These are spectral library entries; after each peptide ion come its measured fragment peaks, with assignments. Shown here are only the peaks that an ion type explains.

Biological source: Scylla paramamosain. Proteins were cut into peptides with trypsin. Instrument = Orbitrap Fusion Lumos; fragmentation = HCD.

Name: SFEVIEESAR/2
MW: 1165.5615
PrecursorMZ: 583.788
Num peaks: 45
102.055 2 immonium E
120.081 13 immonium F
158.092 4 y1-NH3
159.076 1 int. SA
175.119 14 y1
185.165 3 int. VI-CO
201.123 7 int. EV-CO
207.113 100 a2
211.108 1 int. EV-H2O
213.160 2 int. VI
215.139 2 int. IE-CO
229.118 4 int. EV
229.129 3 y2-NH3
235.108 35 b2
243.134 4 int. IE
246.156 3 y2
249.123 3 int. FE-CO
259.093 2 int. EE
277.118 6 int. FE
316.162 4 y3-NH3
324.192 1 int. EVI-H2O
328.114 3 int. EES-H2O
333.188 13 y3
336.155 1 a3
342.202 2 int. EVI
346.124 1 int. EES
346.140 2 b3-H2O
364.150 19 b3
372.177 2 int. IEE
435.223 1 a4
444.220 2 y4-H2O
445.205 2 b4-H2O
462.230 17 y4
463.218 2 b4
471.244 1 int. EVIE
573.262 5 y5-H2O
574.246 2 y5-NH3
591.273 31 y5
686.346 2 y6-H2O
687.329 2 b6-H2O
704.356 56 y6
785.415 1 y7-H2O
803.425 39 y7
914.457 8 y8-H2O
932.467 39 y8
Certainty: 0.99